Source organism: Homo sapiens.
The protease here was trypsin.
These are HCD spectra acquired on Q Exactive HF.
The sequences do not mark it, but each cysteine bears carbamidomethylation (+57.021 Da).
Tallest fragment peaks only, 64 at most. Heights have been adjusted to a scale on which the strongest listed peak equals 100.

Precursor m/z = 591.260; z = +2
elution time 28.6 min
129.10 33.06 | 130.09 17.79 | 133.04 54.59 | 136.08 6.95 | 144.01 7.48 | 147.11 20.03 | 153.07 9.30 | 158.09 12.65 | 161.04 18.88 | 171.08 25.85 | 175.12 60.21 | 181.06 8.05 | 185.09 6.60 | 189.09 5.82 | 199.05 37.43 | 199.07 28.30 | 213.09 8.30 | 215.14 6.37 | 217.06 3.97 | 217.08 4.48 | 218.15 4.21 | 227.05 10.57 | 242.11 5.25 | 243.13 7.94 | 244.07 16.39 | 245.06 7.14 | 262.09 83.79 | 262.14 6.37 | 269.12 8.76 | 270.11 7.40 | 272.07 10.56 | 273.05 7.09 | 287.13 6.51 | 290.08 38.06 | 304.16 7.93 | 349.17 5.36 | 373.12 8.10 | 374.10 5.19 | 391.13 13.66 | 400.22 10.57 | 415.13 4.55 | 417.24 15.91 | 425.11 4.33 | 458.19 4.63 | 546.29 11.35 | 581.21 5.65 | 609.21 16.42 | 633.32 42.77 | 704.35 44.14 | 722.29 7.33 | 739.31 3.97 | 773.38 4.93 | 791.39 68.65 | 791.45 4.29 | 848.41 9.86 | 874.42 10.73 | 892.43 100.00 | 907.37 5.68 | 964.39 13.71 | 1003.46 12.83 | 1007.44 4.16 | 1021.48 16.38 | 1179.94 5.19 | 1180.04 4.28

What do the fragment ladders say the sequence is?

The neutral mass of the precursor (m/z 591.260, 2+) is 1180.505 Da.

y ladder, starting at 19.018 for water plus a proton, read from the C-terminus:
y1 175.12: +156.10 = R
y2 304.16: +129.04 = E
y3 417.24: +113.08 = L/I
y4 546.29: +129.05 = E
y5 633.32: +87.03 = S
y6 704.35: +71.03 = A
y7 791.39: +87.04 = S
y8 892.43: +101.04 = T
y9 1021.48: +129.05 = E
Taking the last y ion from MH+ leaves 160.03 = C(+57.02)

b-ion series, N-terminus onward, starting at 1.007 (a proton):
b2 290.08: +289.07 = a gap (could be C(+57.02) + E, in either order)
b3 391.13: +101.05 = T

The matching sequence is CETSASELER, which has a calculated mass of 1180.503 Da. The masses do not tell L from I, so that choice is not read from the ladders.

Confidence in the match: 99%
Matched peaks:
* 133.04 = a1+
* 158.09 = y1-NH3+
* 171.08 = int TS-H2O
* 175.12 = y1+
* 189.09 = int TS
* 199.07 = int SE-H2O
* 215.14 = int EL-CO
* 217.08 = int SE
* 243.13 = int EL
* 262.09 = a2+
* 272.07 = b2-H2O+
* 287.13 = y2-NH3+
* 290.08 = b2+
* 304.16 = y2+
* 373.12 = b3-H2O+
* 391.13 = b3+
* 400.22 = y3-NH3+
* 417.24 = y3+
* 546.29 = y4+
* 633.32 = y5+
* 704.35 = y6+
* 773.38 = y7-H2O+
* 791.39 = y7+
* 874.42 = y8-H2O+
* 892.43 = y8+
* 1003.46 = y9-H2O+
* 1021.48 = y9+